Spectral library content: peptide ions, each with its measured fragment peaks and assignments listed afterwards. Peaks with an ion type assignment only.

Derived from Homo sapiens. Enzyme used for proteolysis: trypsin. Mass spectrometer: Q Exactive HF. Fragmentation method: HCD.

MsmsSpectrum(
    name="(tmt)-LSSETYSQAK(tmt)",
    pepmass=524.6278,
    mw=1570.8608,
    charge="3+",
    ions=[(136.076, 100, "immonium Y"), (216.098, 6, "internal-SQ"), (230.170, 46, "tag ion"), (315.259, 7, "a1"), (343.254, 14, "b1"), (376.276, 45, "y1"), (412.275, 3, "b2-H2O"), (430.286, 14, "b2"), (447.313, 55, "y2"), (489.323, 4, "a3"), (499.307, 8, "b3-H2O"), (517.318, 18, "b3"), (558.345, 16, "y3-NH3"), (575.372, 12, "y3"), (618.366, 16, "a4"), (628.349, 4, "b4-H2O"), (645.381, 3, "y4-NH3"), (646.361, 50, "b4"), (662.403, 17, "y4"), (719.414, 14, "a5"), (729.398, 31, "b5-H2O"), (747.409, 36, "b5"), (882.477, 4, "a6"), (892.462, 2, "b6-H2O"), (910.475, 3, "b6"), (979.492, 3, "b7-H2O")]
)
Certainty: 99%

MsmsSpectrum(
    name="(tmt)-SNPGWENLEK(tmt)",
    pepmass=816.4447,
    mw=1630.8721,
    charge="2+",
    ions=[(155.081, 4, "internal-PG"), (159.092, 14, "immonium W"), (230.170, 100, "tag ion"), (289.207, 13, "a1"), (317.202, 34, "b1"), (341.161, 3, "internal-PGW"), (376.276, 41, "y1"), (403.250, 26, "a2"), (413.234, 7, "b2-H2O"), (431.245, 48, "b2"), (470.203, 8, "internal-PGWE"), (487.307, 3, "y2-H2O"), (505.318, 21, "y2"), (528.298, 4, "b3"), (584.247, 4, "internal-PGWEN"), (585.320, 18, "b4"), (618.403, 14, "y3"), (697.330, 3, "internal-PGWENL"), (715.419, 3, "y4-NH3"), (732.445, 18, "y4"), (743.404, 16, "a5"), (771.398, 10, "b5"), (807.931, 4, "parent-NH3++"), (843.477, 5, "y5-H2O"), (861.488, 13, "y5"), (872.448, 4, "a6"), (900.441, 10, "b6"), (1014.484, 14, "b7"), (1047.575, 5, "y6"), (1104.589, 7, "y7"), (1127.569, 3, "b8"), (1201.642, 24, "y8"), (1256.609, 6, "b9")]
)
Certainty: 99%

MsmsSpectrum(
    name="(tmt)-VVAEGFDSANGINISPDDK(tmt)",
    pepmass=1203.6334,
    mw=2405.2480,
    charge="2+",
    ions=[(120.081, 3, "immonium F"), (171.113, 1, "internal-VA"), (172.072, 1, "internal-NG"), (201.087, 2, "internal-AE"), (228.135, 1, "internal-IN"), (230.170, 100, "tag ion"), (285.156, 2, "internal-NGI"), (301.244, 34, "a1"), (328.114, 1, "internal-PDD"), (329.238, 54, "b1"), (359.249, 1, "y1-NH3"), (376.276, 57, "y1"), (400.312, 8, "a2"), (428.307, 39, "b2"), (471.349, 2, "a3"), (491.303, 32, "y2"), (499.344, 22, "b3"), (589.304, 2, "y3-NH3"), (600.392, 7, "a4"), (606.329, 3, "y3"), (628.387, 17, "b4"), (685.408, 11, "b5"), (703.382, 33, "y4"), (790.414, 19, "y5"), (804.481, 4, "a6"), (832.475, 6, "b6"), (903.497, 5, "y6"), (947.504, 18, "b7"), (1006.540, 1, "a8"), (1016.525, 2, "b8-H2O"), (1017.539, 6, "y7"), (1034.536, 6, "b8"), (1087.563, 1, "b9-H2O"), (1105.572, 3, "b9"), (1187.648, 3, "y9"), (1219.614, 4, "b10"), (1276.639, 6, "b11"), (1301.692, 2, "y10"), (1389.724, 2, "b12"), (1390.722, 2, "b12 iso1"), (1503.769, 2, "b13"), (1504.768, 2, "b13 iso1")]
)
Certainty: 99%

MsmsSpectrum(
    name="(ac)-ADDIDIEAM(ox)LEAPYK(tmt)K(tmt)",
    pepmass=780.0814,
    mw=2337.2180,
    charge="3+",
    ions=[(114.055, 33, "b1"), (136.076, 82, "immonium Y"), (201.087, 14, "a2"), (229.082, 38, "b2"), (230.170, 100, "tag ion"), (298.140, 13, "internal-EAP"), (316.114, 18, "a3"), (344.109, 63, "b3"), (344.146, 13, "internal-DDI"), (376.276, 81, "y1"), (429.198, 31, "a4"), (457.193, 26, "b4"), (459.173, 21, "internal-DDID"), (497.329, 66, "y4++"), (532.847, 45, "y5++"), (597.371, 16, "y6++"), (993.650, 54, "y4"), (1064.688, 26, "y5")]
)
Certainty: 99%

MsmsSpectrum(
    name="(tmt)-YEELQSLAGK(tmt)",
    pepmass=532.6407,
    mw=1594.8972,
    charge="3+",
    ions=[(173.129, 11, "internal-SL-CO"), (198.087, 8, "internal-QS-H2O"), (201.123, 3, "internal-SL"), (216.098, 1, "internal-QS"), (230.170, 23, "tag ion"), (242.150, 2, "internal-LQ"), (365.239, 4, "a1"), (376.276, 11, "y1"), (393.233, 11, "b1"), (433.297, 59, "y2"), (494.281, 6, "a2"), (504.265, 1, "b2-H2O"), (504.334, 61, "y3"), (522.276, 30, "b2"), (617.418, 6, "y4"), (623.324, 18, "a3"), (633.308, 2, "b3-H2O"), (651.318, 100, "b3"), (704.450, 11, "y5"), (736.407, 8, "a4"), (746.392, 2, "b4-H2O"), (764.403, 33, "b4"), (864.467, 3, "a5"), (892.461, 12, "b5"), (951.500, 2, "a6"), (961.483, 17, "b6-H2O"), (979.494, 5, "b6")]
)
Certainty: 99%